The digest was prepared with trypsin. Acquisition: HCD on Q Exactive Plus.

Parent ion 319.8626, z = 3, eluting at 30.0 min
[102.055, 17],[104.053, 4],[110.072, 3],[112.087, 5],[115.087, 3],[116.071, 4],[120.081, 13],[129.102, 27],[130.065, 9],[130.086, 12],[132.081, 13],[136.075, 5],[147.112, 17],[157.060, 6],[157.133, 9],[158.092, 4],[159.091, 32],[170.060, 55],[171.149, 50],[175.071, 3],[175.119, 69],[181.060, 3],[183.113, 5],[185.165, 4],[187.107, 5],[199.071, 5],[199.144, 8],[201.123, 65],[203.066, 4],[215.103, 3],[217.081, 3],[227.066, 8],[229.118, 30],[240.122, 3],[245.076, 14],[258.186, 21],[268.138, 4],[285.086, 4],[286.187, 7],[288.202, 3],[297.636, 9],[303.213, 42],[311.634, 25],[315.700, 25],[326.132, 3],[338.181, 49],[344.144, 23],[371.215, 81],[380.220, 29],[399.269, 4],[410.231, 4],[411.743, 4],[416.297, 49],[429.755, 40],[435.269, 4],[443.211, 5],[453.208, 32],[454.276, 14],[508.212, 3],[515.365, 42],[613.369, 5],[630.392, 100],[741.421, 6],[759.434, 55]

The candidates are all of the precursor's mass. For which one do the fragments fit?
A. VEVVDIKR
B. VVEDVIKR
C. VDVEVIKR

B (VVEDVIKR). Matched b and y fragment ions: 7 for A, 12 for B and 8 for C.

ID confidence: 99%
Fragment matches: 175.12 [y(1) +R], 303.21 [y(2) +K], 416.30 [y(3) +I], 515.37 [y(4) +V], 258.19 [y(4)++], 630.39 [y(5) +D], 315.70 [y(5)++], 759.43 [y(6) +E], 380.22 [y(6)++], 429.76 [y(7)++ +V], 199.14 [b(2) +VV], 443.21 [b(4) +ED], 158.09 [y(1)-NH3], 286.19 [y(2)-NH3], 399.27 [y(3)-NH3], 613.37 [y(5)-NH3], 741.42 [y(6)-H2O], 371.22 [y(6)-H2O++], 171.15 [a(2)], 187.11 [internal-DV-CO], 201.12 [internal-VE-CO], 215.10 [internal-DV], 217.08 [internal-ED-CO], 227.07 [internal-ED-H2O], 229.12 [internal-VE], 245.08 [internal-ED], 326.13 [internal-VED-H2O], 344.14 [internal-VED], 102.06 [imm. E], 112.09 [imm. R-NH3]